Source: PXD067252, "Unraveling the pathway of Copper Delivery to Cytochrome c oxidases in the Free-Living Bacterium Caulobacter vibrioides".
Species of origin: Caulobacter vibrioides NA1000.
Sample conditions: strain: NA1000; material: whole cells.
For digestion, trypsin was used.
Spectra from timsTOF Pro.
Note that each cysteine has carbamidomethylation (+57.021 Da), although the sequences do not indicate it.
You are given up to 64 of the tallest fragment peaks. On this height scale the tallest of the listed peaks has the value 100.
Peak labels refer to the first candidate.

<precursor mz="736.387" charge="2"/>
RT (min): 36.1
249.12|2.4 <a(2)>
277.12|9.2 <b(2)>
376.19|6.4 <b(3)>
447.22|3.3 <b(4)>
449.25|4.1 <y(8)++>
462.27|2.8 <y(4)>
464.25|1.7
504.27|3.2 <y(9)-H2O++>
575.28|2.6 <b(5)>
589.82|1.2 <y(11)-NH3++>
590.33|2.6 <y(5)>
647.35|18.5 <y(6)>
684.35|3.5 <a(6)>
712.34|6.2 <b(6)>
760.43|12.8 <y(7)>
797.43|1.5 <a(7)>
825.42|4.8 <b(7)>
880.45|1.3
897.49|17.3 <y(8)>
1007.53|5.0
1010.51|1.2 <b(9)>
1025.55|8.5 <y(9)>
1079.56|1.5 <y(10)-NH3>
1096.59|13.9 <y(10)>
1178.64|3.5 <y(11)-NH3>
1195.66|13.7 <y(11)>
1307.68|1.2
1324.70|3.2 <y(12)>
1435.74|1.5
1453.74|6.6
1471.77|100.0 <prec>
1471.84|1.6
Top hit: FEVAQHLGQSTVR
Confidence: secure
PTMs: none | Elemental formula: C64H102N20O20 | Calculated monoisotopic mass: 1470.7579 Da | Backbone bonds with an ion: 9 of 12 | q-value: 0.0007 | Protein: ATP synthase subunit beta (atpD, Q9A2V9) | Residues: 103-115 | Organism: Caulobacter vibrioides | Observed mass: 1470.759 Da | Residues whose order the peaks leave open: S10-R13